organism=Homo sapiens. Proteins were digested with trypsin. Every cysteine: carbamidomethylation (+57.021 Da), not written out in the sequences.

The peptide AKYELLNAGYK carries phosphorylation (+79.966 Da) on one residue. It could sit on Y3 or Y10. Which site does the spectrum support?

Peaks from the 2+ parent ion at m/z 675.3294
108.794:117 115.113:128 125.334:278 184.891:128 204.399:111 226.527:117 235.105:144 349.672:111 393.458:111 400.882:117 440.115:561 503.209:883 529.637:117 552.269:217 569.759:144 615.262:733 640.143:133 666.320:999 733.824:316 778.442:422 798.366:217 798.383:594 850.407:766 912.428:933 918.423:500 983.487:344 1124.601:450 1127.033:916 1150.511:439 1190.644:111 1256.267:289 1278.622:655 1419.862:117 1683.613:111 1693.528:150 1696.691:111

AKY(ph)ELLNAGYK, with Y3 as the site. y7 at 778.442, b6 at 798.383 and b7 at 912.428 will fit Y3 but will not fit Y10.

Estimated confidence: 0.99
Assigned peaks: y5 552.269, y7 778.442, y9 1150.511, y10 1278.622, b6 798.383, b7 912.428, p-18(2+) 666.320